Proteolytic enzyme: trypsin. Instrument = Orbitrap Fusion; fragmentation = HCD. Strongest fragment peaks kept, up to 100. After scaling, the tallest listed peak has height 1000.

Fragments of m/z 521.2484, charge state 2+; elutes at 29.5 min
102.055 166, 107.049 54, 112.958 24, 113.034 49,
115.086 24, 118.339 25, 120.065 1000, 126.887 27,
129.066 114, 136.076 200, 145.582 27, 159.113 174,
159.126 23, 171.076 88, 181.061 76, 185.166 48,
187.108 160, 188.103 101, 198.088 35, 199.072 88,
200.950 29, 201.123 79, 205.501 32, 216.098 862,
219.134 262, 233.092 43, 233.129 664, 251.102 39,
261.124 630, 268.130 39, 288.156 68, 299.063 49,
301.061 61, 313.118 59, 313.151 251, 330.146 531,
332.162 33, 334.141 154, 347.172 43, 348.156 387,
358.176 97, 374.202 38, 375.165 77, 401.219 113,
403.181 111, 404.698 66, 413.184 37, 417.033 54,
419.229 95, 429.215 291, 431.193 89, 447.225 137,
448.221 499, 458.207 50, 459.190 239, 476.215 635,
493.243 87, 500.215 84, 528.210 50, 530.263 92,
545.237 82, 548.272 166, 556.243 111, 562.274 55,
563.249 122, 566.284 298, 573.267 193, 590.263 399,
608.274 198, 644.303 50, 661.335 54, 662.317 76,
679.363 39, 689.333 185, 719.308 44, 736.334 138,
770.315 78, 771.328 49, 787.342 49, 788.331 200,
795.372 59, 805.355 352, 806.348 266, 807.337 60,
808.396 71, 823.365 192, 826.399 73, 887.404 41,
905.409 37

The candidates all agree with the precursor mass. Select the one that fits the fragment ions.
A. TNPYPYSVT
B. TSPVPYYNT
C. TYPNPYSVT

Selected: A, TNPYPYSVT.

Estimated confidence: 99%
Ions assigned:
| m/z | ion |
|---|---|
| 102.055 | y1-18 |
| 120.065 | y1 |
| 136.076 | immonium Y |
| 159.113 | internal-SV-28 |
| 187.108 | internal-SV |
| 188.103 | a2 |
| 198.088 | b2-18 |
| 199.072 | b2-17 |
| 201.123 | y2-18 |
| 216.098 | b2 |
| 219.134 | y2 |
| 233.092 | internal-YS-18 |
| 233.129 | internal-PY-28 |
| 251.102 | internal-YS |
| 261.124 | internal-PY |
| 288.156 | y3-18 |
| 313.151 | b3 |
| 330.146 | internal-PYS-18 |
| 348.156 | internal-PYS |
| 358.176 | internal-PYP |
| 375.165 | internal-NPY |
| 447.225 | internal-PYSV |
| 448.221 | a4 |
| 458.207 | b4-18 |
| 459.190 | b4-17 |
| 476.215 | b4 |
| 548.272 | y5-18 |
| 556.243 | b5-17 |
| 566.284 | y5 |
| 573.267 | b5 |
| 608.274 | internal-PYPYS |
| 719.308 | b6-17 |
| 736.334 | b6 |
| 795.372 | a7 |
| 805.355 | b7-18 |
| 808.396 | y7-18 |
| 823.365 | b7 |
| 826.399 | y7 |
| 905.409 | b8-17 |